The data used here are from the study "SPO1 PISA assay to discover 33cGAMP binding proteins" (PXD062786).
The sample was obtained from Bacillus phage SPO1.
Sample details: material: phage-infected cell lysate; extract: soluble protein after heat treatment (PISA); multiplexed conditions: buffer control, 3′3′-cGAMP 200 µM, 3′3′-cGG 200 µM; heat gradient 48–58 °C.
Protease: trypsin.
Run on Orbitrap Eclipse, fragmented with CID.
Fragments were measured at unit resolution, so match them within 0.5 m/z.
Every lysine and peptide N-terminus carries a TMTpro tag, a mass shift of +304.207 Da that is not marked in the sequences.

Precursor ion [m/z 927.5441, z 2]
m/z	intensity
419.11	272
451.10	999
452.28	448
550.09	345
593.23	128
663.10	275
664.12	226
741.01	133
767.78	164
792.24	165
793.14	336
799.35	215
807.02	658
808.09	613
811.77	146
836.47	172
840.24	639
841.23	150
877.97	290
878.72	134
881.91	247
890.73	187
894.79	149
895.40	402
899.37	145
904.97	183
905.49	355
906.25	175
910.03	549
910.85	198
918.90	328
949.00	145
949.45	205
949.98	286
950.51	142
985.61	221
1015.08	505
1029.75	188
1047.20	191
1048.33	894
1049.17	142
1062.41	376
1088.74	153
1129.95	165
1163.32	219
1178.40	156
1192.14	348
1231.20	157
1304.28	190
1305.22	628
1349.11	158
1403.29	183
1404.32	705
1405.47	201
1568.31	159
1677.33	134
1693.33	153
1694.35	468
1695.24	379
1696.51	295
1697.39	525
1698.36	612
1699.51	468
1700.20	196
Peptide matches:
1. NSSVDAALELVK (confidence 0.99)
Molecular formula: C69[13C]14H142N16[15N]4O26
Monoisotopic mass: 1853.0755 Da
Mass error: -1.0 ppm
Explained intensity: 20%
Measured neutral mass: 1853.074 Da
Annotation: {"419.11": "b1", "451.10": "y1", "550.09": "y2", "593.23": "b3", "663.10": "y3", "792.24": "y4", "807.02": "b5", "905.49": "y5", "949.45": "b7", "1062.41": "b8", "1304.28": "b10"}